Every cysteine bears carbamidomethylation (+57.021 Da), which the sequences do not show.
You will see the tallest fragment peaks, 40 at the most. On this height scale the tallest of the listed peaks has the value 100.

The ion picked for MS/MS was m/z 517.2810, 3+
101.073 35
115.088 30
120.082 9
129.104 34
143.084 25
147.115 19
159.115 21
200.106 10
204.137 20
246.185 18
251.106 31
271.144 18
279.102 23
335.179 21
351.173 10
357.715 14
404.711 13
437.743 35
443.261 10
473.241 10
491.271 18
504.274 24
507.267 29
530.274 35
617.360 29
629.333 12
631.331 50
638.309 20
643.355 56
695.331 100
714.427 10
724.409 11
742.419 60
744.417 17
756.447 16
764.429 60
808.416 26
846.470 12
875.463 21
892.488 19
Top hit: SKQEIGVIGMGVM[Oxidation]GK
Probability: 65%
Close rivals: SKQEIGVIGM[Oxidation]GVMGK (prob. 30%)
These differ only in where the modification sits.
Source protein: 6-phosphogluconate dehydrogenase, decarboxylating (gndA, A0A1D2LDY5); Organism: Brochothrix thermosphacta; Observed mass: 1548.821 Da
Ion assignments (best match): 101.073 is imm. Q; 129.104 is y1-H2O; 147.115 is y1; 204.137 is y2; 351.173 is y3; 404.711 is y8²⁺; 473.241 is b4; 507.267 is y5; 631.331 is y7-CH4SO; 638.309 is y6; 643.355 is b6; 695.331 is y7; 714.427 is a7; 724.409 is b7-H2O; 742.419 is b7; 744.417 is y8-CH4SO; 808.416 is y8
Looks chimeric with: AAQFIEEVK (2+), giving 143.084 is b2; 246.185 is y2; 271.144 is b3; 504.274 is y4; 617.360 is y5; 764.429 is y6; 892.488 is y7

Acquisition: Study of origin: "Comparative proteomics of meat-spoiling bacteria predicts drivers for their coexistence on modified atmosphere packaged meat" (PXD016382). Protease: trypsin. Instrument: Q Exactive HF-X; fragmentation: HCD.